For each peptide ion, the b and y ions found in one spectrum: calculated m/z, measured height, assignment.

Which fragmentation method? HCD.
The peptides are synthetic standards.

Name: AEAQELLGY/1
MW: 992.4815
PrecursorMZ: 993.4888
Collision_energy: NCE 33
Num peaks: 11
182.0812 57 y1
201.0870 999 b2
239.1026 114 y2
272.1241 558 b3
352.1867 106 y3
400.1827 451 b4
465.2708 28 y4
529.2253 904 b5
594.3134 21 y5
642.3093 432 b6
755.3934 46 b7

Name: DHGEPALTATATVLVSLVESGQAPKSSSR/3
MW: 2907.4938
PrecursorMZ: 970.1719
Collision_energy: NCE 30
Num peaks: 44
175.1190 299 y1
253.0931 849 b2
310.1146 400 b3
436.2150 155 y4
439.1572 999 b4
459.2436 78 y9++
497.2354 123 b10++
502.7596 111 y10++
564.3100 73 y5
567.2809 102 y11++
583.2778 172 b12++
607.2471 133 b6
616.8151 139 y12++
632.8120 170 b13++
661.3628 590 y6
673.3572 63 y13++
689.3541 269 b14++
716.8732 75 y14++
720.3311 209 b7
732.3999 273 y7
738.8883 67 b15++
821.3788 127 b8
860.4584 130 y8
892.4159 160 b9
917.4799 346 y9
993.4636 65 b10
996.5178 64 b20++
1004.5120 489 y10
1064.5007 90 b11
1095.0923 82 y22++
1133.5546 625 y11
1165.5483 81 b12
1232.6229 539 y12
1235.6792 285 y25++
1237.1503 85 b25++
1264.6168 142 b13
1328.7112 76 y27++
1345.7070 273 y13
1377.7009 111 b14
1432.7390 543 y14
1476.7693 72 b15
1531.8075 286 y15
1644.8915 154 y16
1743.9600 86 y17

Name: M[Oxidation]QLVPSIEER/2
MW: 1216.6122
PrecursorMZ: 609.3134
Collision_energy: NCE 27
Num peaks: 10
175.1190 23 y1
276.1013 263 b2
304.1616 57 y2
365.6901 19 y6++
389.1853 437 b3
488.2537 189 b4
730.3730 999 y6
829.4414 282 y7
942.5255 247 y8
1070.5841 20 y9

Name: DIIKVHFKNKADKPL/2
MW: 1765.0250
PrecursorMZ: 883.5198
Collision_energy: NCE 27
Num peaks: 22
229.1183 86 b2
229.1547 343 y2
342.2024 66 b3
357.2496 182 y3
470.2973 34 b4
569.3657 159 b5
647.8851 46 b11++
705.3986 119 b12++
706.4246 89 b6
712.9222 102 y12++
769.4461 999 b13++
817.9725 50 b14++
826.0063 58 y14++
913.5466 54 y8
981.5880 39 b8
1060.6150 63 y9
1197.6738 159 y10
1223.7260 49 b10
1296.7423 101 y11
1409.7899 133 b12
1537.8849 147 b13
1537.9213 147 y13

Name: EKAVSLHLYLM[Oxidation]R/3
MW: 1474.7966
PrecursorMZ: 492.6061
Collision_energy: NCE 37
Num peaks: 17
175.1190 868 y1
258.1448 532 b2
322.1544 51 y2
329.1819 153 b3
424.7260 844 y6++
428.2504 60 b4
435.2384 284 y3
481.2680 167 y7++
524.7841 319 y8++
574.3182 147 y9++
577.8320 637 b10++
598.3018 970 y4
609.8368 239 y10++
711.3858 999 y5
848.4447 357 y6
961.5288 51 y7
1048.5608 121 y8

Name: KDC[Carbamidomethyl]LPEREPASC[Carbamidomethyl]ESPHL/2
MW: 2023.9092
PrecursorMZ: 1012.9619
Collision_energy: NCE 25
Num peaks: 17
269.1608 121 y2
366.2136 409 y3
453.2456 115 y4
517.2439 118 b4
742.3188 55 y6
743.3392 77 b6
754.8436 47 y13++
829.3509 68 y7
878.8851 84 b15++
891.4009 999 y15++
947.4146 647 b16++
948.9144 209 y16++
997.4407 163 y9
1028.4829 154 b8
1282.5845 56 y11
1283.6049 44 b11
1508.6798 46 y13

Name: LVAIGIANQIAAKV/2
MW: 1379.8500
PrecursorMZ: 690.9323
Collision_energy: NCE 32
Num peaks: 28
118.0863 4 y1
213.1598 824 b2
246.1812 188 y2
284.1969 999 b3
317.2183 106 y3
388.2554 174 y4
397.2809 48 b4
407.7427 3 y8++
454.3024 110 b5
464.2847 8 y9++
492.7955 7 y10++
501.3395 75 y5
549.3375 27 y11++
567.3865 26 b6
584.8561 6 y12++
629.3981 34 y6
638.4236 11 b7
743.4410 116 y7
814.4781 298 y8
880.5251 29 b9
927.5622 101 y9
984.5837 634 y10
993.6091 6 b10
1064.6462 4 b11
1097.6677 138 y11
1135.6833 4 b12
1168.7048 256 y12
1267.7732 9 y13

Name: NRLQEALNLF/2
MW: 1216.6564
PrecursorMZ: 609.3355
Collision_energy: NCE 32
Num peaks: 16
166.0863 235 y1
271.1513 41 b2
279.1703 145 y2
321.1719 40 b5++
356.6905 110 b6++
384.2354 22 b3
393.2133 10 y3
413.2325 41 b7++
470.2540 34 b8++
512.2939 112 b4
526.7960 187 b9++
641.3365 254 b5
712.3737 479 b6
825.4577 424 b7
939.5007 999 b8
1052.5847 90 b9